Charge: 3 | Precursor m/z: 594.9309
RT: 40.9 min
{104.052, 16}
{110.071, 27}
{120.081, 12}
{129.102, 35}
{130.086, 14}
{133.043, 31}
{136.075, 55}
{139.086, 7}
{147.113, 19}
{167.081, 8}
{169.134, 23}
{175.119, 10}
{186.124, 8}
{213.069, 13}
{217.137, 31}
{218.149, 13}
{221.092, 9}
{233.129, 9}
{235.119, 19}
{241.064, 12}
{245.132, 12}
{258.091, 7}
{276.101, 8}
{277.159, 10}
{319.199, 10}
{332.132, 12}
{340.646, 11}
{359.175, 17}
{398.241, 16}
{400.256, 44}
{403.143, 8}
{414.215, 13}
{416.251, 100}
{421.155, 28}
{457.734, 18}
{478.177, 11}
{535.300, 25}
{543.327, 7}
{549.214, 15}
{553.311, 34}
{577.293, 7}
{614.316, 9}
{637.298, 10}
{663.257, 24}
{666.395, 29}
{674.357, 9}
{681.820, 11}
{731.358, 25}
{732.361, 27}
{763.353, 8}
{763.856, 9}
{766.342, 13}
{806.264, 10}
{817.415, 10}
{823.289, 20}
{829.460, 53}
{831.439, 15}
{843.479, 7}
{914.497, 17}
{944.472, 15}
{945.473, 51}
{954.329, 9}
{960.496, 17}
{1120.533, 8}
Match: C(cam)PYGANC(cam)MYIHPTAK [high, 98%]
Mods: carbamidomethylation on C1 and carbamidomethylation on C7; Molecular formula: C77H115N21O22S3; Theoretical neutral mass: 1781.7688 Da; Error: +1.2 ppm; Bonds covered: 13 of 14; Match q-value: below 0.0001; Species: Toxoplasma gondii; Measured neutral mass: 1781.771 Da; Order not fixed by the main ion series: C1-P2
Labelled peaks: 147.113 -> y1, 218.149 -> y2, 319.199 -> y3, 416.251 -> y4, 553.311 -> y5, 277.159 -> y5++, 666.395 -> y6, 829.460 -> y7, 960.496 -> y8, 1120.533 -> y9, 681.820 -> y12++, 763.353 -> y13++, 258.091 -> b2, 421.155 -> b3, 478.177 -> b4, 549.214 -> b5, 663.257 -> b6, 823.289 -> b7, 954.329 -> b8, 129.102 -> y1-H2O, 130.086 -> y1-NH3, 398.241 -> y4-H2O, 535.300 -> y5-H2O, 403.143 -> b3-H2O, 806.264 -> b7-NH3, 133.043 -> a1, 221.092 -> int YG, 235.119 -> int HP, 414.215 -> int YIH, 104.052 -> immonium M, 110.071 -> immonium H, 136.075 -> immonium Y, 763.856 -> y13++ isotope

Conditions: The origin of the sample is Toxoplasma gondii ME49. Sample details: strain: ME49; extract: in-gel tryptic digest. Enzyme: trypsin. Mass spectrometer: Orbitrap Eclipse.